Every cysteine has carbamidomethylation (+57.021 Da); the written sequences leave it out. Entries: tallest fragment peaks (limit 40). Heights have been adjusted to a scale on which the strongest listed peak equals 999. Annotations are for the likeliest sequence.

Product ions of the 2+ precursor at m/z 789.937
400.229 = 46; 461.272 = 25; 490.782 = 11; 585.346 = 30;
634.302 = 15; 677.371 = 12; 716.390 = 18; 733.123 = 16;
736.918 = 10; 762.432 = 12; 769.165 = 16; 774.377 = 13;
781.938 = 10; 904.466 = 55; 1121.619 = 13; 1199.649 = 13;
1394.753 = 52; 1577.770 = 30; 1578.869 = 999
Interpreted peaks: 400.229 -> y3 +PQR, 585.346 -> y5 +GK, 716.390 -> y6 +M, 904.466 -> y8 +ST, 1394.753 -> y11 +YIK[hydroxyisobutyryl], 461.272 -> b4, 762.432 -> b6 +K[hydroxyisobutyryl]S, 1578.869 -> precursor
Call: ALYIK[hydroxyisobutyryl]STMGKPQR 0.90
PTMs: hydroxyisobutyrylation on K5
Formula: C70H119N19O20S
Calculated monoisotopic mass: 1577.8599 Da
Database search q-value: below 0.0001
Observed mass: 1577.859 Da
Order not shown by the fragments: A1-L2, Y3-I4, G9-K10, P11-R13

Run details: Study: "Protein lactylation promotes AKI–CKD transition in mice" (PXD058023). The biological source of the sample is Mus musculus. The sample: material: kidney. The protease here was trypsin. MS instrument: timsTOF Pro. The peak lists were processed by MaxQuant, which moves fragments of known charge to their 1+ m/z.